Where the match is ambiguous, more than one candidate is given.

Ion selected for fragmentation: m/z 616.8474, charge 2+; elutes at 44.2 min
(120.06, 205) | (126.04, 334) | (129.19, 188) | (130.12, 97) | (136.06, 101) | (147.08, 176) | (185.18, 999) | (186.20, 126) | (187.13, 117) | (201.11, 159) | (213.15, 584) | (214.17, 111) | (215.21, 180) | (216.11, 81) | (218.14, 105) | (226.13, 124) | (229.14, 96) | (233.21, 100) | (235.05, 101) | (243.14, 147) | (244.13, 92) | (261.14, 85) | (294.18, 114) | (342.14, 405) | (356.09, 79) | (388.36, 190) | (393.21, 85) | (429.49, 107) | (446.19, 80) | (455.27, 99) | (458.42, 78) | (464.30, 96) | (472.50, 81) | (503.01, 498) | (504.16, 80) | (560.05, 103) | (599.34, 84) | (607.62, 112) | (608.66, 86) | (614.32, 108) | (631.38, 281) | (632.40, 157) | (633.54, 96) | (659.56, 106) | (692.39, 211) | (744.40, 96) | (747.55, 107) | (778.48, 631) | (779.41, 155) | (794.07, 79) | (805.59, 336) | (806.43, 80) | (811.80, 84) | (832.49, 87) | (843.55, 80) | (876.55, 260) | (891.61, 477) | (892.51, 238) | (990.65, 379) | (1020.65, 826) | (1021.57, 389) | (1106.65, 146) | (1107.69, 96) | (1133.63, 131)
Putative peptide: VLELFQDGIAK - secure
Mods: none; Calculated mass: 1231.6812 Da; Precursor mass error: -0.8 ppm; Intensity explained: 57%; Bond coverage: 9 of 10; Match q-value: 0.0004; Protein match: Uncharacterized protein (Ccel_3182, B8I0E6); Protein positions: 129-139; Precursor neutral mass: 1231.680 Da
Ions assigned:
| m/z | ion |
|---|---|
| 120.06 | immonium F |
| 129.19 | y1-H2O |
| 147.08 | y1 |
| 185.18 | a2 |
| 201.11 | y2-NH3 |
| 213.15 | b2 |
| 218.14 | y2 |
| 342.14 | b3 |
| 388.36 | y4 |
| 446.19 | y8²⁺ |
| 455.27 | b4 |
| 503.01 | y5 |
| 504.16 | y5 isotope |
| 614.32 | y6-NH3 |
| 631.38 | y6 |
| 778.48 | y7 |
| 779.41 | y7 isotope |
| 891.61 | y8 |
| 892.51 | y8 isotope |
| 1020.65 | y9 |
| 1021.57 | y9 isotope |
| 1133.63 | y10 |

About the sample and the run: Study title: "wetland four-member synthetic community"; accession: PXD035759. Recorded for this sample: organism: Ruminiclostridium cellulolyticum + Desulfovibrio vulgaris + Methanospirillum hungatei + Methanosaeta concilii; strain: H10 + Hildenborough + JF-1 + GP6; material: cells (quad-culture cell pellet); medium: modified VM medium with 10 g/L cellulose. Protein cleavage by trypsin. Acquired on LTQ Orbitrap Elite with HCD. Fragment m/z values are accurate only to about 0.5.